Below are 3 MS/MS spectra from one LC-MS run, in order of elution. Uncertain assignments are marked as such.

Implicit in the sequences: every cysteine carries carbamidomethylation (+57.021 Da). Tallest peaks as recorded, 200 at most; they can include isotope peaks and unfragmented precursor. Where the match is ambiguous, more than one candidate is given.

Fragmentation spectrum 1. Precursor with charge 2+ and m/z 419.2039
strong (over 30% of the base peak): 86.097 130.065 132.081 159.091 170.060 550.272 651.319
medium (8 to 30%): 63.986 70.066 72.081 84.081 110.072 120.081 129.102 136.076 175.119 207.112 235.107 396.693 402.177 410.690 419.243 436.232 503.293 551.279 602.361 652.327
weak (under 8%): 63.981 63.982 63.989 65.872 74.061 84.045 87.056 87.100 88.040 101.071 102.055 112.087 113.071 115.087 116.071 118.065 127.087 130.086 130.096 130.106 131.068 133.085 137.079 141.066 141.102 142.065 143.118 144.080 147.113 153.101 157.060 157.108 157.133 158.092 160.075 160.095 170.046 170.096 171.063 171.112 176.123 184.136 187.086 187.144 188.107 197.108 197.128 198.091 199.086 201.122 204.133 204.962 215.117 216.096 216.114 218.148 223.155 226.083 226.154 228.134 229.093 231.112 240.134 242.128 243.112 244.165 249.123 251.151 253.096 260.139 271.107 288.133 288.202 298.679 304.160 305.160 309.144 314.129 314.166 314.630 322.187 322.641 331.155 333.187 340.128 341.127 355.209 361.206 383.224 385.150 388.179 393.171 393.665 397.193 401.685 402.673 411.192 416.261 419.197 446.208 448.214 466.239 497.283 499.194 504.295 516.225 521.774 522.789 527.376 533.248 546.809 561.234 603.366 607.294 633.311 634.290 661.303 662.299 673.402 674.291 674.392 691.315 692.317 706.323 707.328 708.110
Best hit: WTNNFR [0.99]
Modified residues: none
Chemical formula: C38H52N12O10
Peaks accounted for: 175.12 y1, 322.19 y2, 436.23 y3, 550.27 y4, 651.32 y5, 288.13 b2, 402.18 b3, 157.11 y1-H2O, 158.09 y1-NH3, 305.16 y2-NH3, 533.25 y4-NH3, 633.31 y5-H2O, 634.29 y5-NH3, 385.15 b3-NH3, 499.19 b4-NH3, 260.14 a2, 410.69 parent-NH3++, 74.06 imm. T, 87.06 imm. N, 112.09 imm. R-NH3, 120.08 imm. F, 159.09 imm. W, 160.10 imm. W iso1, 176.12 y1 iso1, 411.19 parent-NH3++ iso1, 551.28 y4 iso1, 652.33 y5 iso1

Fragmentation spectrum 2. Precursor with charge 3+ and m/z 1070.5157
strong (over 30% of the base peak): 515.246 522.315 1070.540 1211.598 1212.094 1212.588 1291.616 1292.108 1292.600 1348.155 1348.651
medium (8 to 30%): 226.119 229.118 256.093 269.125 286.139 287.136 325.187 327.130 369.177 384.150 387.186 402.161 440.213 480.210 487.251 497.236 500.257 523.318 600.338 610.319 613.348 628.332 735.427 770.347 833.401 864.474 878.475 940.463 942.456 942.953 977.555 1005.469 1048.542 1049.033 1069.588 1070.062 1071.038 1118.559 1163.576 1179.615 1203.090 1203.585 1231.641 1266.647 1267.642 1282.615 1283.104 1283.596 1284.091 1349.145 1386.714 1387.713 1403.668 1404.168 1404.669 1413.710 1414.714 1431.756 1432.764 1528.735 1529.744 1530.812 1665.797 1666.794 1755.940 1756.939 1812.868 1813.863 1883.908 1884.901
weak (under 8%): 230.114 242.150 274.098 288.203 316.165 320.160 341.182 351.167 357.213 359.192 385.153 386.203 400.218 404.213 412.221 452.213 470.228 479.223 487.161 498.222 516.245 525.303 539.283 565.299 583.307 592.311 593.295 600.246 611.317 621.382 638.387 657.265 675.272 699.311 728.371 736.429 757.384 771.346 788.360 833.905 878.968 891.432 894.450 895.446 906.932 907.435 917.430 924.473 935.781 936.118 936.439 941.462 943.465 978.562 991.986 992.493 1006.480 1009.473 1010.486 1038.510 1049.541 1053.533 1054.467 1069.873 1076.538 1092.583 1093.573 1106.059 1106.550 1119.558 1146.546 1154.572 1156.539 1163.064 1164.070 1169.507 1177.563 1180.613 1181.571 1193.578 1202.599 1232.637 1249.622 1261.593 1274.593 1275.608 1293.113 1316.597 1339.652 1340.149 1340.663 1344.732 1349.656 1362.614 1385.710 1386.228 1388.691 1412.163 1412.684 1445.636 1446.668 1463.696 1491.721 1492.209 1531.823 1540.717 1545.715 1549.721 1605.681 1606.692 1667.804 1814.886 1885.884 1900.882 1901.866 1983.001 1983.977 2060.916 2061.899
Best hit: IN[Deamidated]GTQICPNDLVAFHDFSSDLENVPHLR [0.99]
Modified residues: deamidation on N2
Chemical formula: C140H213N39O46S
Peaks accounted for: 288.20 y2, 522.32 y4, 621.38 y5, 735.43 y6, 864.47 y7, 977.56 y8, 1092.58 y9, 1179.62 y10, 1266.65 y11, 1413.71 y12, 1528.74 y13, 1665.80 y14, 833.40 y14++, 1812.87 y15, 906.93 y15++, 1883.91 y16, 942.46 y16++, 1983.00 y17, 991.99 y17++, 1048.54 y18++, 1106.06 y19++, 1163.06 y20++, 1211.60 y21++, 1291.62 y22++, 1348.16 y23++, 1412.16 y24++, 229.12 b2, 286.14 b3, 387.19 b4, 515.25 b5, 628.33 b6, 788.36 b7, 1249.62 y11-NH3, 1154.57 y20-NH3++, 1202.60 y21-H2O++, 1203.09 y21-NH3++, 1282.62 y22-H2O++, 1283.10 y22-NH3++, 1339.65 y23-NH3++, 1403.67 y24-NH3++, 369.18 b4-H2O, 497.24 b5-H2O, 498.22 b5-NH3, 610.32 b6-H2O, 770.35 b7-H2O, 359.19 a4, 487.25 a5, 600.34 a6, 230.11 internal TQ, 242.15 internal QI, 269.13 internal GTQ-H2O, 287.14 internal GTQ, 327.13 internal PND, 400.22 internal GTQI, 402.16 internal N[Deamidated]GTQ, 440.21 internal PNDL, 487.16 internal CPND, 539.28 internal PNDLV, 516.25 b5 iso1, 523.32 y4 iso1, 611.32 b6-H2O iso1, 736.43 y6 iso1, 771.35 b7-H2O iso1, 833.91 y14++ iso1, 907.44 y15++ iso1, 942.95 y16++ iso1, 978.56 y8 iso1, 992.49 y17++ iso1, 1180.61 y10 iso1, 1203.59 y21-NH3++ iso1, 1212.09 y21++ iso1, 1212.59 y21++ iso2, 1267.64 y11 iso1, 1283.60 y22-NH3++ iso1, 1284.09 y22-NH3++ iso2, 1292.11 y22++ iso1, 1292.60 y22++ iso2, 1340.15 y23-NH3++ iso1, 1348.65 y23++ iso1, 1349.15 y23++ iso2, 1349.66 y23++ iso3, 1404.17 y24-NH3++ iso1, 1404.67 y24-NH3++ iso2, 1414.71 y12 iso1, 1529.74 y13 iso1, 1666.79 y14 iso1, 1667.80 y14 iso2, 1813.86 y15 iso1, 1884.90 y16 iso1

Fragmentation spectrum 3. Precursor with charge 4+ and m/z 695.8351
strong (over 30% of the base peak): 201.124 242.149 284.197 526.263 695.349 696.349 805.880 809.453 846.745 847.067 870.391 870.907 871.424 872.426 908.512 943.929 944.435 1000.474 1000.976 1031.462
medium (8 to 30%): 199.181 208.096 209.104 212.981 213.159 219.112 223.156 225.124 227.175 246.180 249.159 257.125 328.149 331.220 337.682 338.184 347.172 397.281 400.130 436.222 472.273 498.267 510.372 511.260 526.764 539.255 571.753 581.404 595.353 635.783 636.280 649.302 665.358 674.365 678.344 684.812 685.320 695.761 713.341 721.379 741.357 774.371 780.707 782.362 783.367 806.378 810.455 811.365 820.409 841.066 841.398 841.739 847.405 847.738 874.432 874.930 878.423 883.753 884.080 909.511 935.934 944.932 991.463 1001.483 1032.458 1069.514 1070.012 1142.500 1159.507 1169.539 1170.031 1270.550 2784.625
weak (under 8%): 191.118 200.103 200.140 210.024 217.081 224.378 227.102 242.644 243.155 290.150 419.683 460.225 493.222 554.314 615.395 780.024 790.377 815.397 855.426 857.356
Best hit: LQSLSN[Deamidated]HLFEELAMDVYDEVDRR [0.50]; else LQSLSNHLFEELAMDVYDEVDRR with an M+1 precursor [0.50]
Peaks accounted for (top candidate): 331.22 y2, 674.37 y5, 337.68 y5++, 526.26 y8++, 649.30 y10++, 684.81 y11++, 741.36 y12++, 805.88 y13++, 870.39 y14++, 943.93 y15++, 1000.47 y16++, 847.07 y21+++, 242.15 b2, 991.46 y16-H2O++, 225.12 b2-NH3, 1159.51 b20-NH3++, 243.16 b2 iso1, 338.18 y5++ iso1, 526.76 y8++ iso1, 806.38 y13++ iso1, 847.41 y21+++ iso1, 847.74 y21+++ iso2, 944.44 y15++ iso1, 944.93 y15++ iso2, 1000.98 y16++ iso1, 1001.48 y16++ iso2

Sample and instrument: Material from Homo sapiens was analysed. Recorded for this sample: material: lung tissue; clinical group: lung adenocarcinoma tumor; method: nanoLC-MS/MS, Q Exactive Plus, data-dependent, label-free. The proteins underwent trypsin digestion. Ion dissociation was performed by HCD.